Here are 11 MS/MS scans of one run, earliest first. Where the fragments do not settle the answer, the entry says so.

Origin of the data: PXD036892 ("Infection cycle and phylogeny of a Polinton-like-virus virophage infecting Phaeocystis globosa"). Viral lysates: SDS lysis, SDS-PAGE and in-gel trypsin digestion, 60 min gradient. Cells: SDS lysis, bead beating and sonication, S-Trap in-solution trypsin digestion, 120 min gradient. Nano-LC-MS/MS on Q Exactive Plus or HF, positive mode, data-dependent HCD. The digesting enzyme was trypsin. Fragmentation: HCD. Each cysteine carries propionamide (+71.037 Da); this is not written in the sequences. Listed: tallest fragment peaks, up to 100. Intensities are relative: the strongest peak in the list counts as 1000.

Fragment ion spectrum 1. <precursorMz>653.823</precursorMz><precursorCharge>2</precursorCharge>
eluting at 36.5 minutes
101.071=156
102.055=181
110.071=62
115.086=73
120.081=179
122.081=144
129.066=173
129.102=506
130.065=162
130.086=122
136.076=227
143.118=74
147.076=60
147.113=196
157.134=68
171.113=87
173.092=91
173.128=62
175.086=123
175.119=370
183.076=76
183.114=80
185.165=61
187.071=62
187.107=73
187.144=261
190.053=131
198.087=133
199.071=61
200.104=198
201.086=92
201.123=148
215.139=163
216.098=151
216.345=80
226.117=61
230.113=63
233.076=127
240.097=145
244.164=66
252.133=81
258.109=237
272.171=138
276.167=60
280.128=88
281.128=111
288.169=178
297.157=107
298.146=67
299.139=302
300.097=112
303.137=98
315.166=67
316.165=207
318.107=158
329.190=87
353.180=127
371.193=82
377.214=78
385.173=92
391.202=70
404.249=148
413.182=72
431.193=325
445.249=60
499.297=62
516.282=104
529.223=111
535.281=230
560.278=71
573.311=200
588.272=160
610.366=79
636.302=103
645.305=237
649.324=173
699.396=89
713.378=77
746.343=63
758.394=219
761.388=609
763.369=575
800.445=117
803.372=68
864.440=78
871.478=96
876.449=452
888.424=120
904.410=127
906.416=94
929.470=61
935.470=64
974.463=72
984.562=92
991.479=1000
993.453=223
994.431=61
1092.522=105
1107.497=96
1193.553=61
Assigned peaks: 175.119 [y1 +R] | 276.167 [y2 +T] | 377.214 [y3 +T] | 535.281 [y5 +GT] | 649.324 [y6 +N] | 763.369 [y7 +N] | 876.449 [y8 +L] | 991.479 [y9 +D] | 1193.553 [y10 +W[Oxidation]] | 316.165 [b2 +LW[Oxidation]] | 431.193 [b3 +D] | 746.343 [y7-NH3] | 974.463 [y9-NH3] | 588.272 [y10-H2O 2+] | 413.182 [b3-H2O] | 288.169 [a2] | 645.305 [precursor-NH3 2+]
Plausible peptides:
  LW[Oxidation]DLNNGTTTR (90%)
Theoretical neutral mass: 1305.6313 Da | Neutral mass: 1305.631 Da

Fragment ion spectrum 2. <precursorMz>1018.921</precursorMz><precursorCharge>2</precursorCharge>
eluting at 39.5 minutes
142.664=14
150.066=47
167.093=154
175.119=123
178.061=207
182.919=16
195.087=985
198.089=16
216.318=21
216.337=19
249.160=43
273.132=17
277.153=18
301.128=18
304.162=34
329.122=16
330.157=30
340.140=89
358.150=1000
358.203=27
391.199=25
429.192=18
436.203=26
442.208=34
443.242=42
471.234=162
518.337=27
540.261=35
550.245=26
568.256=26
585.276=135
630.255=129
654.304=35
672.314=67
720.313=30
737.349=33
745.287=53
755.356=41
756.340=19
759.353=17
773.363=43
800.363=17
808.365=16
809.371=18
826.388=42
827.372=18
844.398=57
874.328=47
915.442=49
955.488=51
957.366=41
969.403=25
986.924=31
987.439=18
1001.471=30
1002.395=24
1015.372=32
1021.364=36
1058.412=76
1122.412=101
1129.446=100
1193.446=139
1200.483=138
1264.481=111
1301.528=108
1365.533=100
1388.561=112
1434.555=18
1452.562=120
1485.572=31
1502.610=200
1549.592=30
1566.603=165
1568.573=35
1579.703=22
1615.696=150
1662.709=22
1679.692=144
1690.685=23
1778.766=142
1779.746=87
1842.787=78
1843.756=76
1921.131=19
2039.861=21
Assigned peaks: 175.119 [y1 +R] | 304.162 [y2 +E] | 630.255 [y4 +M[Dioxidation]Y] | 745.287 [y5 +D] | 874.328 [y6 +E] | 1021.364 [y7 +M[Oxidation]] | 1122.412 [y8 +T] | 1193.446 [y9 +A] | 1264.481 [y10 +A] | 1365.533 [y11 +T] | 1452.562 [y12 +S] | 1566.603 [y13 +N] | 1679.692 [y14 +L] | 195.087 [b2 +GH] | 358.150 [b3 +Y] | 471.234 [b4 +L] | 585.276 [b5 +N] | 672.314 [b6 +S] | 773.363 [b7 +T] | 844.398 [b8 +A] | 915.442 [b9 +A] | 957.366 [y7-CH4SO] | 1058.412 [y8-CH4SO] | 1129.446 [y9-CH4SO] | 1200.483 [y10-CH4SO] | 1301.528 [y11-CH4SO] | 1388.561 [y12-CH4SO] | 1434.555 [y12-H2O] | 1502.610 [y13-CH4SO] | 1549.592 [y13-NH3] | 1615.696 [y14-CH4SO] | 1778.766 [y15-CH4SO] | 340.140 [b3-H2O] | 568.256 [b5-NH3] | 654.304 [b6-H2O] | 755.356 [b7-H2O] | 756.340 [b7-NH3] | 826.388 [b8-H2O] | 827.372 [b8-NH3] | 167.093 [a2] | 330.157 [a3] | 443.242 [a4] | 986.924 [precursor-CH4SO 2+] | 249.160 [internal YL-CO] | 277.153 [internal YL] | 301.128 [internal HY] | 391.199 [internal YLN]
Plausible peptides:
  GHYLNSTAATM[Oxidation]EDM[Dioxidation]YER (85%)
Theoretical neutral mass: 2035.8252 Da | Neutral mass: 2035.827 Da

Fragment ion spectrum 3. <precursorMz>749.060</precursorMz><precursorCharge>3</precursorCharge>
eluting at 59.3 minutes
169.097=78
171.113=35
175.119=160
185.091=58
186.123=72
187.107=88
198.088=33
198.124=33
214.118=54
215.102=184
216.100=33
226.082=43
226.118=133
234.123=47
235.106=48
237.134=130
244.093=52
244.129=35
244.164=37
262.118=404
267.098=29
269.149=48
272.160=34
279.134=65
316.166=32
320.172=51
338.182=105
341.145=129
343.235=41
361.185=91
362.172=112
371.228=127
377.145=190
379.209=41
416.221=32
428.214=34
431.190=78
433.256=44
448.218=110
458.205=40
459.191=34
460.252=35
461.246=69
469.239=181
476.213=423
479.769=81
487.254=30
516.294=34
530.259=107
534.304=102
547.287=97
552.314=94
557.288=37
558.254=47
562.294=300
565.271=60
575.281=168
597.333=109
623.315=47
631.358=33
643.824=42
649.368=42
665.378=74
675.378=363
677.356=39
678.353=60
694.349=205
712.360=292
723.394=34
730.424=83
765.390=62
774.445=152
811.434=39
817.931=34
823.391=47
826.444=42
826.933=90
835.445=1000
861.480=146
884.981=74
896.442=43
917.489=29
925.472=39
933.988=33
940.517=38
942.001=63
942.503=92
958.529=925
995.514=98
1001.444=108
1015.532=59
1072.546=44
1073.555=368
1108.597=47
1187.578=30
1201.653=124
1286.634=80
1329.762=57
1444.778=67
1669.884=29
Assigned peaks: 175.119 [y1 +R] | 461.246 [y4 +NTA] | 562.294 [y5 +T] | 675.378 [y6 +I] | 774.445 [y7 +V] | 861.480 [y8 +S] | 958.529 [y9 +P] | 479.769 [y9 2+] | 1073.555 [y10 +D] | 1201.653 [y11 +K] | 665.378 [y12 2+ +K] | 1444.778 [y13 +D] | 1669.884 [y15 +PQ] | 835.445 [y15 2+] | 884.981 [y16 2+ +V] | 942.001 [y17 2+ +N] | 1015.532 [y18 2+ +F] | 677.356 [y18 3+] | 215.102 [b2 +VD] | 362.172 [b3 +F] | 476.213 [b4 +N] | 575.281 [b5 +V] | 1286.634 [b11] | 643.824 [b11 2+] | 379.209 [y7-NH3 2+] | 940.517 [y9-H2O] | 826.444 [y15-H2O 2+] | 826.933 [y15-NH3 2+] | 458.205 [b4-H2O] | 459.191 [b4-NH3] | 558.254 [b5-NH3] | 187.107 [a2] | 448.218 [a4] | 547.287 [a5] | 185.091 [internal PS] | 186.123 [internal NV-CO] | 198.124 [internal PQ-CO] | 214.118 [internal NV] | 226.118 [internal PQ] | 234.123 [internal FN-CO] | 244.093 [internal QD] | 244.129 [internal DK] | 262.118 [internal FN] | 341.145 [internal PQD] | 361.185 [internal FNV] | 377.145 [internal DFN] | 428.214 [internal KDPS] | 469.239 [internal PQDK] | 597.333 [internal PQDKK] | 712.360 [internal PQDKKD] | 942.503 [y17 2+ 13C]
Plausible peptides:
  VDFNVPQDKKDPSVITNTAR isolated at M+1 (99%)
Theoretical neutral mass: 2243.1546 Da | Neutral mass: 2244.158 Da (M+1 peak)

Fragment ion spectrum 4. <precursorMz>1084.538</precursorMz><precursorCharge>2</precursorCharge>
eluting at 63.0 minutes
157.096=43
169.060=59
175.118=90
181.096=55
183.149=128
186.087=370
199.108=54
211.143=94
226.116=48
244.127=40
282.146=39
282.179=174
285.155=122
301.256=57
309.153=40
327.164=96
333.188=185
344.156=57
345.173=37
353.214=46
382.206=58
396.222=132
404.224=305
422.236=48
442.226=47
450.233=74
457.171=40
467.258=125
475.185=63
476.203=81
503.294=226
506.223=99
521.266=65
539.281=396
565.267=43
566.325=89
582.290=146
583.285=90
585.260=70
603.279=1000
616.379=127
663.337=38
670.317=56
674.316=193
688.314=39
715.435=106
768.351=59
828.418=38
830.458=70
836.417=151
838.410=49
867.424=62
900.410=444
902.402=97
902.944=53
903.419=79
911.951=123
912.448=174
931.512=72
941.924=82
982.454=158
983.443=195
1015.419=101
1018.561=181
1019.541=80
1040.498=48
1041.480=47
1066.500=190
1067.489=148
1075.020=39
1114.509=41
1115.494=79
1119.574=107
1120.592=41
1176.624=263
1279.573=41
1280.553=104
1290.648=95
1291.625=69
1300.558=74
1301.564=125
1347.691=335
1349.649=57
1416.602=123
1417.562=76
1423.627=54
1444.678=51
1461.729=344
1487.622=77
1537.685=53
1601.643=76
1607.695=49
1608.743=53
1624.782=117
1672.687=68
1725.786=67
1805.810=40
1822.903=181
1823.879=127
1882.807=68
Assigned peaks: 175.118 [y1 +R] | 333.188 [y3 +SA] | 404.224 [y4 +A] | 503.294 [y5 +V] | 616.379 [y6 +I] | 715.435 [y7 +V] | 830.458 [y8 +D] | 931.512 [y9 +T] | 1018.561 [y10 +S] | 1176.624 [y12 +GT] | 1290.648 [y13 +N] | 1347.691 [y14 +G] | 1461.729 [y15 +N] | 1624.782 [y16 +Y] | 1822.903 [y18 +PT] | 911.951 [y18 2+] | 157.096 [b2 +VG] | 244.127 [b3 +S] | 345.173 [b4 +T] | 442.226 [b5 +P] | 1444.678 [y15-NH3] | 902.944 [y18-H2O 2+] | 903.419 [y18-NH3 2+] | 226.116 [b3-H2O] | 327.164 [b4-H2O] | 1075.020 [precursor-H2O 2+] | 912.448 [y18 2+ 13C]
Plausible peptides:
  VGSTPTYNGNGTSTDVIVASAR isolated at M+1 (99%)
Theoretical neutral mass: 2166.0553 Da | Neutral mass: 2167.061 Da (M+1 peak)

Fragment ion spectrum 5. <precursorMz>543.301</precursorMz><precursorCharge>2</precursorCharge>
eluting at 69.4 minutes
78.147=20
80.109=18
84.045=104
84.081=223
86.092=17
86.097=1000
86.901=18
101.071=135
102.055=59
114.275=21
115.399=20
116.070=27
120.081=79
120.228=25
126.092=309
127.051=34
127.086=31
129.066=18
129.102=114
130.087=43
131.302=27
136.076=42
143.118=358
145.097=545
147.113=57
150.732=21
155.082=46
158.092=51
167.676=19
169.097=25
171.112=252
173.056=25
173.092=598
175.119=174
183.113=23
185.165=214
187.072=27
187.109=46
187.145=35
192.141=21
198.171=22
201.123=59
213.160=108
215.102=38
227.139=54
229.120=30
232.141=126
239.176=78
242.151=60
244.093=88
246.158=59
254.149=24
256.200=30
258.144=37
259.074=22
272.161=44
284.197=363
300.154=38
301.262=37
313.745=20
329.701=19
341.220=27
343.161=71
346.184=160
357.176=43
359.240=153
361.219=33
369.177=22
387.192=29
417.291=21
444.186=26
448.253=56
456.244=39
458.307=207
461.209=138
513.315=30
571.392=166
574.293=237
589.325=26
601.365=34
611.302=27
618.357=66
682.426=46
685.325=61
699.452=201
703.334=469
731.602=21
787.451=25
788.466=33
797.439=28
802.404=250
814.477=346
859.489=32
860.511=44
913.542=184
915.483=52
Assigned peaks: 175.119 [y1 +R] | 232.141 [y2 +G] | 346.184 [y3 +N] | 461.209 [y4 +N[Deamidated]] | 574.293 [y5 +I] | 703.334 [y6 +E] | 802.404 [y7 +V] | 915.483 [y8 +L] | 171.112 [b2 +GL] | 284.197 [b3 +L] | 158.092 [y1-NH3] | 444.186 [y4-NH3] | 685.325 [y6-H2O] | 143.118 [a2] | 256.200 [a3] | 343.161 [internal IN[Deamidated]N] | 84.045 [imm E-H2O] | 86.097 [imm L/I] | 102.055 [imm E]
Plausible peptides:
  GLLVEIN[Deamidated]NGR (85%)
  GLLVEINN[Deamidated]GR (15%)
Positional isomers that this scan does not fully resolve.
Theoretical neutral mass: 1084.5877 Da | Neutral mass: 1084.587 Da

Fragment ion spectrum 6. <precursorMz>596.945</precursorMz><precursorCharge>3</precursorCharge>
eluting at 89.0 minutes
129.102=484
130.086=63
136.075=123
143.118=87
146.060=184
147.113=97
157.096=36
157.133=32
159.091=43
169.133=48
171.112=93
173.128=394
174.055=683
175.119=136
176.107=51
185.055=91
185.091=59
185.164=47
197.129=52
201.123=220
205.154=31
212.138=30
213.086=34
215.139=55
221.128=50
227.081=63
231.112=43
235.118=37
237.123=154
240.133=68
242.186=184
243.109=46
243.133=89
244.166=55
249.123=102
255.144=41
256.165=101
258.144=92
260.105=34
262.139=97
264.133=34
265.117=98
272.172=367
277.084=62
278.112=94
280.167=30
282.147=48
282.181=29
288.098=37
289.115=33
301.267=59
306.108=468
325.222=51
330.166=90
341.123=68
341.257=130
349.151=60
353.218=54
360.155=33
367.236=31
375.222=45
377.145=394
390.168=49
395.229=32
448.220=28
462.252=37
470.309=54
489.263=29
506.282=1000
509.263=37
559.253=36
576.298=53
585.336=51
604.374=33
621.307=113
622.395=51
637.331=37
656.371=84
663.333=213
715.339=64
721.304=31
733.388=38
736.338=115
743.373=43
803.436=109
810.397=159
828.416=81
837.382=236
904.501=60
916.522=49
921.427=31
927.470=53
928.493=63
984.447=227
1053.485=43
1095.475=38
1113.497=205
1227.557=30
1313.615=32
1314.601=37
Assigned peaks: 175.119 [y1 +R] | 272.172 [y2 +P] | 506.282 [y4 +PH] | 621.307 [y5 +D] | 736.338 [y6 +D] | 837.382 [y7 +T] | 984.447 [y8 +F] | 1113.497 [y9 +E] | 1313.615 [y11 +SI] | 306.108 [b2 +SW[Dioxidation]] | 377.145 [b3 +A] | 1053.485 [b9] | 255.144 [y2-NH3] | 489.263 [y4-NH3] | 360.155 [y6-NH3 2+] | 1095.475 [y9-H2O] | 288.098 [b2-H2O] | 278.112 [a2] | 349.151 [a3] | 240.133 [internal AVS-H2O] | 258.144 [internal AVS] | 330.166 [internal SIE] | 159.091 [imm W]
Plausible peptides:
  SW[Dioxidation]AVSIEFTDDPHPR (90%)
Theoretical neutral mass: 1787.8115 Da | Neutral mass: 1787.813 Da

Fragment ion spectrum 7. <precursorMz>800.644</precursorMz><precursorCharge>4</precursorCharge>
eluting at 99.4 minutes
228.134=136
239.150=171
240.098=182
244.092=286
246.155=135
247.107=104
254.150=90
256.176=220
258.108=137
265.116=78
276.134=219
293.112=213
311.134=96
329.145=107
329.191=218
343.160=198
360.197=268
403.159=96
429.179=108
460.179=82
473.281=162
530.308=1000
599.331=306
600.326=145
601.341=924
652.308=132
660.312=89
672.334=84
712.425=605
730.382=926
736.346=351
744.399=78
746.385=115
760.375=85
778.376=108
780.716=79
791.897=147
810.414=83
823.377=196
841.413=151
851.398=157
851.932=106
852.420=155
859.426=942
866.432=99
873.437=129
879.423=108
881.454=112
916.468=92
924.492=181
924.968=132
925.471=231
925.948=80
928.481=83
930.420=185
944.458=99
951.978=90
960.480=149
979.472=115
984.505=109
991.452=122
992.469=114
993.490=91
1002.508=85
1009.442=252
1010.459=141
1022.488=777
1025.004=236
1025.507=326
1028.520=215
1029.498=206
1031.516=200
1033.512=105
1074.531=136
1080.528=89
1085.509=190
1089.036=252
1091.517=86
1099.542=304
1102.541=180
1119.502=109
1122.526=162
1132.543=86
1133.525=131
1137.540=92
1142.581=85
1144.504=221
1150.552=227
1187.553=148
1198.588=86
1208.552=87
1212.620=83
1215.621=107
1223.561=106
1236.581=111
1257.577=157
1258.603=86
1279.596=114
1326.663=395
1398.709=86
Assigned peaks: 246.155 [y2 +AR] | 360.197 [y3 +N] | 473.281 [y4 +L] | 530.308 [y5 +G] | 601.341 [y6 +A] | 730.382 [y7 +E] | 859.426 [y8 +E] | 1022.488 [y9 +Y] | 1150.552 [y10 +Q] | 1279.596 [y11 +E] | 256.176 [b2 +VR] | 599.331 [b5 +PM[Oxidation]V] | 712.425 [b6 +L] | 924.492 [b8 +PD] | 746.385 [b12 2+] | 810.414 [b14 2+ +AG] | 924.968 [b16 2+ +TQ] | 960.480 [b17 2+ +A] | 1025.004 [b18 2+ +E] | 1089.036 [b19 2+ +Q] | 780.716 [b20 3+ +Y] | 841.413 [y8-H2O] | 1132.543 [y10-H2O] | 1133.525 [y10-NH3] | 239.150 [b2-NH3] | 851.932 [b15-H2O 2+] | 852.420 [b15-NH3 2+] | 951.978 [b17-NH3 2+] | 1080.528 [b19-NH3 2+] | 228.134 [internal LN] | 240.098 [internal EQ-H2O] | 258.108 [internal EQ] | 265.116 [internal YE-CO] | 293.112 [internal YE] | 311.134 [internal QAE-H2O] | 329.145 [internal QAE] | 925.471 [b16 2+ 13C] | 1025.507 [b18 2+ 13C]
Plausible peptides:
  VRPM[Oxidation]VLPDKYFEAGTQAEQYEEAGLNAR isolated at M+1 (90%)
  VRP[Oxidation]MVLPDKYFEAGTQAEQYEEAGLNAR isolated at M+1 (10%)
Positional isomers that this scan does not fully resolve.
Theoretical neutral mass: 3197.5452 Da | Neutral mass: 3198.547 Da (M+1 peak)

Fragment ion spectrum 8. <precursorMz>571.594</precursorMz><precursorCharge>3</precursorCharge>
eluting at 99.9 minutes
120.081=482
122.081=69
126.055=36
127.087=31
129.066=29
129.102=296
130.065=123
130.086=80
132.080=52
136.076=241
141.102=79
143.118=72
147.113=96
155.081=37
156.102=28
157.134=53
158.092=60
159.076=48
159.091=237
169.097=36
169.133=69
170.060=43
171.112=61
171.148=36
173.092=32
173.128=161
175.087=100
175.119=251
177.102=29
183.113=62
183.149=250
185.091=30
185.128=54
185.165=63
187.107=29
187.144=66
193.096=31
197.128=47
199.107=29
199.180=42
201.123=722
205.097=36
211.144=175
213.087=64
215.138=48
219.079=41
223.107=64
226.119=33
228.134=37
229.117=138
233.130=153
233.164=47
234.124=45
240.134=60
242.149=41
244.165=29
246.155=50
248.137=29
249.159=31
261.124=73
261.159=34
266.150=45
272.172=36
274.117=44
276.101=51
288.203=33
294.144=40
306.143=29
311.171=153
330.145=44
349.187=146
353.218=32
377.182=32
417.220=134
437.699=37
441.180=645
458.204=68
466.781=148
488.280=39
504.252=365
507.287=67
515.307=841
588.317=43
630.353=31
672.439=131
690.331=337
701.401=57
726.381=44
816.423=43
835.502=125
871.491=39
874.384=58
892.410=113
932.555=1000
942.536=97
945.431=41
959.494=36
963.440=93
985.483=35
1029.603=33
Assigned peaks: 175.119 [y1 +R] | 246.155 [y2 +A] | 417.220 [y4 +GN] | 504.252 [y5 +S] | 690.331 [y6 +W] | 892.410 [y7 +W[Oxidation]] | 963.440 [y8 +A] | 229.117 [b2 +DI] | 158.092 [y1-NH3] | 874.384 [y7-H2O] | 437.699 [y7-H2O 2+] | 945.431 [y8-H2O] | 201.123 [a2] | 306.143 [internal TGF] | 377.182 [internal TGFA] | 120.081 [imm F] | 159.091 [imm W]
Plausible peptides:
  DIESTGFAW[Oxidation]WSGNAR (75%)
Neutral mass: 1711.760 Da

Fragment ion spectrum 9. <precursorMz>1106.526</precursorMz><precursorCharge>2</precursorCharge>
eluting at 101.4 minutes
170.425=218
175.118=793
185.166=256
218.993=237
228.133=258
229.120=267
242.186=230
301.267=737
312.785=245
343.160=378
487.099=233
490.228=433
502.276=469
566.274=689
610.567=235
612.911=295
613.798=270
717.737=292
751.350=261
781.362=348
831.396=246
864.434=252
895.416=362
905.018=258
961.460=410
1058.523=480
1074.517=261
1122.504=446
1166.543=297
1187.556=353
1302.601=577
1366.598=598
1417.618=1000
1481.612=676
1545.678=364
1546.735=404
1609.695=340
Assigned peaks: 175.118 [y1 +R] | 566.274 [y4 +PFM[Oxidation]] | 781.362 [y6 +SQ] | 1366.598 [y11] | 1481.612 [y12 +D] | 228.133 [b3 +GGL] | 343.160 [b4 +D] | 490.228 [b5 +F] | 961.460 [b9] | 502.276 [y4-CH4SO] | 1302.601 [y11-CH4SO] | 1074.517 [precursor-CH4SO 2+]
Plausible peptides:
  GGLDFLKDDENINSQPFM[Oxidation]R (65%)
  GGLDFLKDDENINSQP[Oxidation]FMR (10%)
Positional isomers that this scan does not fully resolve.
Neutral mass: 2211.037 Da

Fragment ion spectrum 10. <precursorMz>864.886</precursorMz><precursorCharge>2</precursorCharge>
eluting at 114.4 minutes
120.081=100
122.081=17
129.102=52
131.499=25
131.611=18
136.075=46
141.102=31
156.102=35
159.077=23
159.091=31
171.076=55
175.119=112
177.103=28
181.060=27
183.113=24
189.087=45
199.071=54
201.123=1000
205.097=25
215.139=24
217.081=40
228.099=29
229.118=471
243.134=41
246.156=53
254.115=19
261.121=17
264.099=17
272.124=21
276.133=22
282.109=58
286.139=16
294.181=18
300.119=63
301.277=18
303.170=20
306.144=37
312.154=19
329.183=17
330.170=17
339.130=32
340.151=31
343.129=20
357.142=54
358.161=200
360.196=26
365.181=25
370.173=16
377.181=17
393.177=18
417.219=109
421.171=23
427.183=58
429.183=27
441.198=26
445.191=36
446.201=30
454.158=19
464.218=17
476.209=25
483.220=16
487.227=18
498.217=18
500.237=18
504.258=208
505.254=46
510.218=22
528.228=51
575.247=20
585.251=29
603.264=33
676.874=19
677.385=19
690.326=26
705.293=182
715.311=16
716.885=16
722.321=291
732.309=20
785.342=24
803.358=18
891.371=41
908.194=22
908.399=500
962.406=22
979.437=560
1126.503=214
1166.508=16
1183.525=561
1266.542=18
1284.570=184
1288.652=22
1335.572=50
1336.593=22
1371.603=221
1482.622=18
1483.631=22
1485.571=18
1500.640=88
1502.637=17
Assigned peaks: 175.119 [y1 +R] | 246.156 [y2 +A] | 360.196 [y3 +N] | 417.219 [y4 +G] | 722.321 [y6 +W[Dioxidation]S] | 908.399 [y7 +W] | 979.437 [y8 +A] | 1126.503 [y9 +F] | 1183.525 [y10 +G] | 1284.570 [y11 +T] | 1371.603 [y12 +S] | 1500.640 [y13 +E] | 229.118 [b2 +DI] | 358.161 [b3 +E] | 445.191 [b4 +S] | 603.264 [b6 +TG] | 487.227 [y5-NH3] | 705.293 [y6-NH3] | 891.371 [y7-NH3] | 962.406 [y8-NH3] | 1166.508 [y10-NH3] | 340.151 [b3-H2O] | 427.183 [b4-H2O] | 528.228 [b5-H2O] | 585.251 [b6-H2O] | 803.358 [b8-H2O] | 201.123 [a2] | 159.077 [internal TG] | 171.076 [internal ST-H2O] | 177.103 [internal GF-CO] | 189.087 [internal ST] | 199.071 [internal ES-H2O] | 205.097 [internal GF] | 215.139 [internal IE-CO] | 217.081 [internal ES] | 243.134 [internal IE] | 276.133 [internal GFA] | 306.144 [internal TGF] | 377.181 [internal TGFA] | 393.177 [internal STGF] | 120.081 [imm F] | 159.091 [imm W]
Plausible peptides:
  DIESTGFAWW[Dioxidation]SGNAR (90%)
Theoretical neutral mass: 1727.7540 Da | Neutral mass: 1727.757 Da

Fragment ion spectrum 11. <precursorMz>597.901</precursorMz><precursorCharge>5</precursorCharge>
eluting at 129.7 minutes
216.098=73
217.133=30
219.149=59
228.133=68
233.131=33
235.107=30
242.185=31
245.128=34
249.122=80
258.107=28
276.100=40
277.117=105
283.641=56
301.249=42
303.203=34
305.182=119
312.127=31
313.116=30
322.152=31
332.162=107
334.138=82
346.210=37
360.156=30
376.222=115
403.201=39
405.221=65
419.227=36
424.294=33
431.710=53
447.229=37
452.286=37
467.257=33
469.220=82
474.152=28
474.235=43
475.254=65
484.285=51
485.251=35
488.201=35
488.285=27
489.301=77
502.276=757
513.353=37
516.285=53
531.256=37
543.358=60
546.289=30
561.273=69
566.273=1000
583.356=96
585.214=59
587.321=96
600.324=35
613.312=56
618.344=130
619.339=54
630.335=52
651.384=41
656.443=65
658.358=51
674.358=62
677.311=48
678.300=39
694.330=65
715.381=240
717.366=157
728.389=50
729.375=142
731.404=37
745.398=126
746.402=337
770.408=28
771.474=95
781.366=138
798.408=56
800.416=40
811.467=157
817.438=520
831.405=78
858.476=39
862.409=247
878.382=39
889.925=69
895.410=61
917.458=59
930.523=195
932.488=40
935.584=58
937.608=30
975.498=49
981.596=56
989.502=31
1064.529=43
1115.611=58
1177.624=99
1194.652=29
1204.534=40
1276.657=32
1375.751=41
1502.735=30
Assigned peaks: 322.152 [y2 +M[Oxidation]R] | 469.220 [y3 +F] | 566.273 [y4 +P] | 283.641 [y4 2+] | 694.330 [y5 +Q] | 781.366 [y6 +S] | 895.410 [y7 +N] | 862.409 [y14 2+] | 346.210 [b3 +VVF] | 475.254 [b4 +E] | 1115.611 [b11] | 1375.751 [b13 +FL] | 989.502 [b18 2+] | 405.221 [y3-CH4SO] | 502.276 [y4-CH4SO] | 630.335 [y5-CH4SO] | 677.311 [y5-NH3] | 717.366 [y6-CH4SO] | 831.405 [y7-CH4SO] | 878.382 [y7-NH3] | 228.133 [internal GGL] | 334.138 [internal FEG]
Plausible peptides:
  VVFEGLKGGLDFLKDDEN[Deamidated]INSQPFM[Oxidation]R (55%)
  VVFEGLKGGLDFLKDDENINSQPFM[Oxidation]R isolated at M+1 (30%)
Deamidation and a 13C precursor both add about 1 Da.
Neutral mass: 2984.469 Da